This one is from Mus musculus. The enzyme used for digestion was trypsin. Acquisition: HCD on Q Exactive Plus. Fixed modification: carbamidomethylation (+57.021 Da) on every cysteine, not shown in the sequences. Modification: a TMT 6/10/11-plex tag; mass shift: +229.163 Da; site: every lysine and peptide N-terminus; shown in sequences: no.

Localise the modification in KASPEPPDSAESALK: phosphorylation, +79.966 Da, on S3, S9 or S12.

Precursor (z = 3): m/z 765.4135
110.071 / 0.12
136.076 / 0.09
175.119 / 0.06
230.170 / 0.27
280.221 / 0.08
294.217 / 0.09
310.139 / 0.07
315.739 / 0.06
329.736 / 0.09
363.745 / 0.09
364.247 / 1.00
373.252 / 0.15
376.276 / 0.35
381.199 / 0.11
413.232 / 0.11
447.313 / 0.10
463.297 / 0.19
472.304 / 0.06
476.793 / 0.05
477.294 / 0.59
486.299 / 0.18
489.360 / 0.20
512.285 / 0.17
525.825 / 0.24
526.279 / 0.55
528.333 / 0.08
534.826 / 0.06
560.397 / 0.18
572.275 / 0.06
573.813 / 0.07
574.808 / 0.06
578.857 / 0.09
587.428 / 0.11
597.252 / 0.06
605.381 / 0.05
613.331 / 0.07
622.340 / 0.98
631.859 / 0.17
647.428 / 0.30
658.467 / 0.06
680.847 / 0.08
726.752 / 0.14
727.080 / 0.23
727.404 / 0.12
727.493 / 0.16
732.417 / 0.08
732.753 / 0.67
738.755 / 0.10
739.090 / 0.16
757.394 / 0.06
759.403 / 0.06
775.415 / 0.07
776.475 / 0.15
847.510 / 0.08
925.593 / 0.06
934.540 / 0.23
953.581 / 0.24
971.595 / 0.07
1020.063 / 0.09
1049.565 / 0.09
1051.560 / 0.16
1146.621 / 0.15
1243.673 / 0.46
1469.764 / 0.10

Compatible with b5(2+) at 526.279, y10(2+) at 622.340 and y10 at 1243.673: S3. Not compatible: S9. Localization to S3 is in line with b5(2+) at 526.279, y10(2+) at 622.340 and y10 at 1243.673; localization to S12 is not. The answer is S3, corresponding to KAS[Phospho]PEPPDSAESALK.

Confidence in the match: 99%
Assigned peaks: 230.170: whole tag | 294.217: b1(2+) | 310.139: internal PPD | 329.736: b2(2+) | 364.247: b3-H3PO4(2+) | 376.276: y1 | 413.232: b3(2+) | 477.294: b5-H3PO4(2+) | 489.360: y2 | 525.825: b6-H3PO4(2+) | 526.279: b5(2+) | 560.397: y3 | 573.813: y9(2+) | 574.808: b6(2+) | 587.428: b1 | 597.252: internal PPDSAE | 613.331: y10-H2O(2+) | 622.340: y10(2+) | 631.859: b8-H3PO4(2+) | 647.428: y4 | 658.467: b2 | 680.847: b8(2+) | 727.493: b3-H3PO4 | 732.753: p-H3PO4(3+) | 759.403: p-H2O(3+) | 775.415: b11-H3PO4(2+) | 776.475: y5 | 847.510: y6 | 934.540: y7 | 953.581: b5-H3PO4 | 1049.565: y8 | 1051.560: b5 | 1146.621: y9 | 1243.673: y10 | 1469.764: y12